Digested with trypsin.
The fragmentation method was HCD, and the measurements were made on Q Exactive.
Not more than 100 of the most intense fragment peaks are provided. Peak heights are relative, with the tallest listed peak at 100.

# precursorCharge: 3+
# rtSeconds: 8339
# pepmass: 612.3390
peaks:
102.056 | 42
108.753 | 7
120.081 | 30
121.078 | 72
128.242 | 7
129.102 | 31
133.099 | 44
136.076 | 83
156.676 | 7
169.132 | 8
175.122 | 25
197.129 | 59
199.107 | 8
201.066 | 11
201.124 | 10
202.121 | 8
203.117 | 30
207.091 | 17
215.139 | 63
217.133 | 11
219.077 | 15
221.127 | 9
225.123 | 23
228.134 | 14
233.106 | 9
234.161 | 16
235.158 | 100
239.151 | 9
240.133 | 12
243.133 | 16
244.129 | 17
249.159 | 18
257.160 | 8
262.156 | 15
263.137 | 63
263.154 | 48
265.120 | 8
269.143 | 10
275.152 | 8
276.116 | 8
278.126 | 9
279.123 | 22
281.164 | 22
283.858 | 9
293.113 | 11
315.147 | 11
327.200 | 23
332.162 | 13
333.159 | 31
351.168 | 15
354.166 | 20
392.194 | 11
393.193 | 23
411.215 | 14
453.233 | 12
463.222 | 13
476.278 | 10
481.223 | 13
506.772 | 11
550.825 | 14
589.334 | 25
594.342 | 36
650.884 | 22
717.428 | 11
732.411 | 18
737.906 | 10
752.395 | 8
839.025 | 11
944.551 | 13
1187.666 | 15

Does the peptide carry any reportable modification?
No, none to report.

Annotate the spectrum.
102.056 (a1), 120.081 (immonium F), 136.076 (immonium Y), 215.139 (a2), 225.123 (b2-H2O), 243.133 (b2), 244.129 (int. SGV), 263.137 (y2), 327.200 (int. VVQ), 354.166 (b3-H2O), 550.825 (y10++), 589.334 (y5), 594.342 (y11++), 650.884 (y12++), 717.428 (y6), 732.411 (y13++), 944.551 (y8), 1187.666 (y11)

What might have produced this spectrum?
ELEYLSGVVQKPTKPF
How sure: high

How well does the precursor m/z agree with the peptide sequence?
Computed m/z 612.3365, giving +4.1 ppm error.